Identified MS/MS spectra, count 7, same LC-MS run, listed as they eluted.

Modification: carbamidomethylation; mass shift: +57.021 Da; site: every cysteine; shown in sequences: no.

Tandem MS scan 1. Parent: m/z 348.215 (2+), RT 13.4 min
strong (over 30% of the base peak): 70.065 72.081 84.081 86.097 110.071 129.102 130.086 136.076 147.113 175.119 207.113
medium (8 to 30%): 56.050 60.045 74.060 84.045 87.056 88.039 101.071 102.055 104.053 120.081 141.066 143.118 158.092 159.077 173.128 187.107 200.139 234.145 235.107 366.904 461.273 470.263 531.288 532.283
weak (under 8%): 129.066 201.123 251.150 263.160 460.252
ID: GIHGLAK, probability 0.85 or another sequence or form, probability 0.15
Mods: none
Theoretical neutral mass: 694.4126 Da
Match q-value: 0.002
Species: Mus musculus
Measured neutral mass: 694.415 Da
Fragment matches:
- immonium L/I, 86.097
- y1, 147.113
- immonium K-NH3, 84.081
- y1-H2O, 129.102
- immonium H, 110.071
- y1-NH3, 130.086
- y2-H2O, 200.139
- a2, 143.118
- y5^2, 263.160
- y2-NH3, 201.123

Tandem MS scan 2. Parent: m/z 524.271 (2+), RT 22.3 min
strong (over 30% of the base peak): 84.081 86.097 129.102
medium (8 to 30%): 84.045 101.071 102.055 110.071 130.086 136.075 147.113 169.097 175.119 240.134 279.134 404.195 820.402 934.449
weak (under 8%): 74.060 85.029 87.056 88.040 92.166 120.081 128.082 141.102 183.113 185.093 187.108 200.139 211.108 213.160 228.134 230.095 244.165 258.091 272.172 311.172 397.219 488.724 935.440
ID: INENSITEK, probability 0.90
Mods: none
Theoretical neutral mass: 1046.5244 Da
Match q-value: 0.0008
Species: Mus musculus
Measured neutral mass: 1046.527 Da
Fragment matches:
- immonium L/I, 86.097
- y1-H2O, 129.102
- immonium K-NH3, 84.081
- y1, 147.113
- immonium E, 102.055
- immonium E-H2O, 84.045
- y1-NH3, 130.086
- y8, 934.449
- y7, 820.402
- b2, 228.134
- a2, 200.139
- b2-NH3, 211.108
- immonium N, 87.056
- immonium T, 74.060

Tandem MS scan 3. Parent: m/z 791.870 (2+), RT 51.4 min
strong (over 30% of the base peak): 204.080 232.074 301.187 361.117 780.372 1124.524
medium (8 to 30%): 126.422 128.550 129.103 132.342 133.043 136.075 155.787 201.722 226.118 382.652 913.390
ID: CAEVTLEGQMYPGK, probability 0.90
Mods: only the fixed ones
Theoretical neutral mass: 1581.7167 Da
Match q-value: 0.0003
Species: Mus musculus
Measured neutral mass: 1581.725 Da
Fragment matches:
- y3, 301.187
- b3, 361.117
- b2, 232.074
- a2, 204.080
- y7, 780.372
- immonium Y, 136.075
- y1-H2O, 129.103
- a1, 133.043

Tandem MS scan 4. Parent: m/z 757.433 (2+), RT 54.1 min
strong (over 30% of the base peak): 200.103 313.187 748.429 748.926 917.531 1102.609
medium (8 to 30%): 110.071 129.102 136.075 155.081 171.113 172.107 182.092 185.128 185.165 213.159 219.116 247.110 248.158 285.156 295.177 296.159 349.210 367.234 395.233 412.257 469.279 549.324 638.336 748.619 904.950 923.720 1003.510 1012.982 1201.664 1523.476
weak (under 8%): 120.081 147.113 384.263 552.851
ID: QALVGQPASLTVTTK, probability 0.99
Mods: none
Theoretical neutral mass: 1512.8512 Da
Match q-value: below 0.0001
Species: Mus musculus
Measured neutral mass: 1512.851 Da
Fragment matches:
- y9, 917.531
- b3, 313.187
- y11, 1102.609
- b2, 200.103
- precursor-NH3^2, 748.926
- precursor-H2O^2, 748.429
- y12, 1201.664
- a2, 172.107
- b4-NH3, 395.233
- y3, 349.210
- b2-H2O, 182.092
- int LV-CO, 185.165
- int LV, 213.159
- b3-NH3, 296.159
- b5, 469.279
- y2, 248.158
- y5, 549.324
- y1-H2O, 129.102
- b4, 412.257
- int VGQ, 285.156
- b3-H2O, 295.177
- int AL, 185.128
- y1, 147.113
- a4, 384.263

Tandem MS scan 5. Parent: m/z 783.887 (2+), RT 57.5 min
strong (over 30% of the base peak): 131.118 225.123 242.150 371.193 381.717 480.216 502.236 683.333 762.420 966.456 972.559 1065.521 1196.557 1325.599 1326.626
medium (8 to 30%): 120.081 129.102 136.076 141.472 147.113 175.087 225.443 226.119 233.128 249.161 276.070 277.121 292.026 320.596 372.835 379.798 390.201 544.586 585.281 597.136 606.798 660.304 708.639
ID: LQEMVSSIQASMDK, probability 0.90
Mods: none
Theoretical neutral mass: 1565.7429 Da
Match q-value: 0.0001
Species: Mus musculus
Measured neutral mass: 1565.759 Da
Fragment matches:
- b2, 242.150
- y9, 966.456
- b3, 371.193
- y12, 1325.599
- y10, 1065.521
- y11, 1196.557
- b2-NH3, 225.123
- y4, 480.216
- b4, 502.236
- y1-H2O, 129.102
- y1, 147.113

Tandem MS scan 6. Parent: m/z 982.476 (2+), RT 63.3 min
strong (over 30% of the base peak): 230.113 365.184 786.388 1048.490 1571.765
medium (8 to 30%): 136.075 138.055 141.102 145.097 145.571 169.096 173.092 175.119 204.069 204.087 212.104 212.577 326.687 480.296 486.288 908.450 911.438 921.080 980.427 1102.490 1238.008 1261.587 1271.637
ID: TAGYPNVNVHNFTTSWR, probability 0.90
Mods: none
Theoretical neutral mass: 1962.9337 Da
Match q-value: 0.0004
Species: Mus musculus
Measured neutral mass: 1962.937 Da
Fragment matches:
- y13^2, 786.388
- y13, 1571.765
- y8, 1048.490
- b3, 230.113
- y10, 1261.587
- b3-H2O, 212.104
- immonium Y, 136.075
- y1, 175.119
- y7, 911.438
- b2, 173.092
- a2, 145.097

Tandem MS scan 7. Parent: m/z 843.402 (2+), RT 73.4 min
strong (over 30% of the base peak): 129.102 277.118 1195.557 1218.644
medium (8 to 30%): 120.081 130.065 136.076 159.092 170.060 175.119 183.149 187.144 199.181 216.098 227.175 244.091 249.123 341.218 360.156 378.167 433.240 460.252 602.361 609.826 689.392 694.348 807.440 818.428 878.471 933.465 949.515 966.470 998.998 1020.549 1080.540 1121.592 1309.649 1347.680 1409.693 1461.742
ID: FETIDFDESSGAVLR, probability 0.99
Mods: none
Theoretical neutral mass: 1684.7944 Da
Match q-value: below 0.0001
Species: Mus musculus
Measured neutral mass: 1684.789 Da
Fragment matches:
- y11, 1195.557
- b2, 277.118
- immonium F, 120.081
- y9, 933.465
- a2, 249.123
- y13, 1409.693
- y10, 1080.540
- b3, 378.167
- y1, 175.119
- b3-H2O, 360.156
- y8, 818.428
- int GAVL, 341.218
- y7, 689.392
- y6, 602.361
- int SGA, 216.098

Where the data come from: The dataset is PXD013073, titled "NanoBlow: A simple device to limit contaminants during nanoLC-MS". The sample under study is from Mus musculus. The study tests a simple gas-curtain device (NanoBlow) that keeps contaminant ions out of the mass spectrometer inlet during nanoLC-MS. A mouse brain tryptic digest was injected repeatedly at two peptide loads to follow contaminant build-up and peptide identifications over many injections. Whole mouse brain lysed in SDC, reduced/alkylated, trypsin digested, HLB-SPE cleanup; Easy-nLC 1000 with 7 cm C18-AQ column, 12 or 120 min gradients, Q Exactive positive mode, top-15 DDA HCD. Recorded for this sample: material: brain tryptic digest; dose: 100 ng peptide injected. Proteolysis was carried out with trypsin. Instrument: Q Exactive, HCD.